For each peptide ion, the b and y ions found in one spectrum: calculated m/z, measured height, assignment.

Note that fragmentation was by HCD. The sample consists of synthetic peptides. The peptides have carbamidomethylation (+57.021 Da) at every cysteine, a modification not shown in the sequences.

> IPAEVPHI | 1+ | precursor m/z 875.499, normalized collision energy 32
m/z 211.144 I 3 "b2+"
m/z 269.161 I 25 "y2+"
m/z 282.181 I 3 "b3+"
m/z 366.214 I 100 "y3+"
m/z 411.224 I 26 "b4+"
m/z 465.282 I 6 "y4+"
m/z 510.292 I 17 "b5+"
m/z 594.325 I 2 "y5+"
m/z 607.345 I 2 "b6+"
m/z 744.404 I 5 "b7+"
m/z 762.414 I 10 "y7+"

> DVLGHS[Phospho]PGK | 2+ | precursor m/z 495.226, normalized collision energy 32
m/z 147.113 I 26 "y1+"
m/z 204.134 I 10 "y2+"
m/z 215.103 I 97 "b2+"
m/z 301.187 I 100 "y3+"
m/z 303.126 I 16 "y5++"
m/z 328.187 I 7 "b3+"
m/z 331.637 I 17 "y6++"
m/z 385.208 I 3 "b4+"
m/z 388.179 I 71 "y7++"
m/z 437.713 I 13 "y8++"
m/z 468.185 I 15 "y4+"
m/z 522.267 I 5 "b5+"
m/z 605.244 I 14 "y5+"
m/z 662.266 I 80 "y6+"
m/z 689.265 I 9 "b6+"
m/z 775.350 I 72 "y7+"
m/z 843.340 I 6 "b8+"
m/z 874.418 I 5 "y8+"

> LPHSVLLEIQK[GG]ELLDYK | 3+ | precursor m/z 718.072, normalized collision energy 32
m/z 147.113 I 25 "y1+"
m/z 211.144 I 8 "b2+"
m/z 310.176 I 100 "y2+"
m/z 348.203 I 11 "b3+"
m/z 380.739 I 3 "b7++"
m/z 425.203 I 36 "y3+"
m/z 435.235 I 6 "b4+"
m/z 445.261 I 9 "b8++"
m/z 511.779 I 8 "y7++"
m/z 534.303 I 19 "b5+"
m/z 538.287 I 29 "y4+"
m/z 575.809 I 12 "y8++"
m/z 632.351 I 14 "y9++"
m/z 647.388 I 34 "b6+"
m/z 651.371 I 35 "y5+"
m/z 751.422 I 10 "b12++"
m/z 753.414 I 3 "y11++"
m/z 760.472 I 23 "b7+"
m/z 780.414 I 54 "y6+"
m/z 807.964 I 6 "b13++"
m/z 809.956 I 4 "y12++"
m/z 864.506 I 4 "b14++"
m/z 889.514 I 71 "b8+"
m/z 903.006 I 3 "y14++"
m/z 922.020 I 3 "b15++"
m/z 971.536 I 12 "y15++"
m/z 1002.598 I 22 "b9+"
m/z 1020.062 I 4 "y16++"
m/z 1022.552 I 50 "y7+"
m/z 1130.657 I 14 "b10+"
m/z 1150.610 I 26 "y8+"
m/z 1263.694 I 10 "y9+"
m/z 1392.737 I 7 "y10+"
m/z 1505.821 I 2 "y11+"

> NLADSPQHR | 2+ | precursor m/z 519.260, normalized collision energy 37
m/z 175.119 I 24 "y1+"
m/z 228.134 I 35 "b2+"
m/z 269.148 I 7 "y4++"
m/z 299.171 I 11 "b3+"
m/z 312.178 I 9 "y2+"
m/z 312.664 I 9 "y5++"
m/z 370.178 I 3 "y6++"
m/z 405.696 I 4 "y7++"
m/z 440.236 I 4 "y3+"
m/z 462.238 I 2 "y8++"
m/z 537.289 I 34 "y4+"
m/z 624.321 I 100 "y5+"
m/z 739.348 I 54 "y6+"
m/z 810.385 I 84 "y7+"
m/z 923.469 I 3 "y8+"

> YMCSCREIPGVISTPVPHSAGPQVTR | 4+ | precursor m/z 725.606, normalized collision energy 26
m/z 175.119 I 19 "y1+"
m/z 276.167 I 4 "y2+"
m/z 295.111 I 18 "b2+"
m/z 455.142 I 7 "b3+"
m/z 476.752 I 7 "y9++"
m/z 494.178 I 45 "b7++"
m/z 516.283 I 23 "y15+++"
m/z 525.278 I 100 "y10++"
m/z 550.720 I 35 "b8++"
m/z 574.812 I 6 "y11++"
m/z 600.346 I 5 "y5+"
m/z 600.664 I 64 "y18+++"
m/z 623.339 I 53 "y12++"
m/z 627.757 I 19 "b10++"
m/z 657.368 I 17 "y6+"
m/z 673.862 I 20 "y13++"
m/z 677.291 I 45 "b11++"
m/z 717.378 I 73 "y14++"
m/z 728.405 I 19 "y7+"
m/z 733.833 I 6 "b12++"
m/z 773.920 I 61 "y15++"
m/z 815.437 I 47 "y8+"
m/z 815.760 I 14 "y23+++"
m/z 823.455 I 9 "y16++"
m/z 851.965 I 27 "y17++"
m/z 869.104 I 53 "y24+++"
m/z 875.419 I 5 "b24+++"
m/z 900.492 I 95 "y18++"
m/z 912.784 I 5 "y25+++"
m/z 952.496 I 10 "y9+"
m/z 987.348 I 25 "b7+"
m/z 1049.549 I 70 "y10+"
m/z 1100.432 I 88 "b8+"
m/z 1245.670 I 32 "y12+"
m/z 1254.506 I 8 "b10+"
m/z 1346.718 I 9 "y13+"
m/z 1353.575 I 13 "b11+"
m/z 1433.750 I 8 "y14+"

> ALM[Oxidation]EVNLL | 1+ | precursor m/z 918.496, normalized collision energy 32
m/z 185.128 I 13 "b2+"
m/z 332.164 I 71 "b3+"
m/z 461.206 I 100 "b4+"
m/z 560.275 I 36 "b5+"
m/z 674.318 I 19 "b6+"
m/z 787.402 I 25 "b7+"